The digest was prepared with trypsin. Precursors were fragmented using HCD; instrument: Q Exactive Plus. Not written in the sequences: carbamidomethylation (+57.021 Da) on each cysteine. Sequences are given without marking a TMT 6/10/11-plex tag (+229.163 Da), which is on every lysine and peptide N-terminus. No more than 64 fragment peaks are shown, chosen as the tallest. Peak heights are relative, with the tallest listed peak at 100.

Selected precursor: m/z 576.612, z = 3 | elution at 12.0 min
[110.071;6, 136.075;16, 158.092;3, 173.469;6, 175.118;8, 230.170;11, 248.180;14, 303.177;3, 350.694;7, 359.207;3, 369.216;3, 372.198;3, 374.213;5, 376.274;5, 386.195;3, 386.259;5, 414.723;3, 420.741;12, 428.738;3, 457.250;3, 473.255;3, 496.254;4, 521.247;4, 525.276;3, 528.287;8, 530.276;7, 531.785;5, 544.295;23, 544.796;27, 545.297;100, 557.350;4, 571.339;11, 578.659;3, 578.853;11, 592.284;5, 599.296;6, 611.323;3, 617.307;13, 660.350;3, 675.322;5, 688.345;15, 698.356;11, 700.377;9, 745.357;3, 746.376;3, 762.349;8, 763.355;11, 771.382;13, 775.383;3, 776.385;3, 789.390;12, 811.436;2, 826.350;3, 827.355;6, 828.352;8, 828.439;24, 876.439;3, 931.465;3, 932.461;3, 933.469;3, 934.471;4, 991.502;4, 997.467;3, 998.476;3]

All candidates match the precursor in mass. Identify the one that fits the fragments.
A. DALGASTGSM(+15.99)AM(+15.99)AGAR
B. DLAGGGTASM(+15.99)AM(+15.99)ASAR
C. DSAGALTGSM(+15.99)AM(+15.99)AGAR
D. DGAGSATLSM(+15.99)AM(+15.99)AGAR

D. Matched b and y ions: 6 for A, 2 for B, 6 for C and 11 for D.

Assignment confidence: 99%
Peak annotations:
175.12  y1
303.18  y3
374.21  y4
521.25  y5
592.28  y6
826.35  y8
473.26  b3
530.28  b4
617.31  b5
688.35  b6
789.39  b7
158.09  y1-17
457.25  y5-64
528.29  y6-64
675.32  y7-64
762.35  y8-64
599.30  b5-18
771.38  b7-18
660.35  a6
230.17  tag ion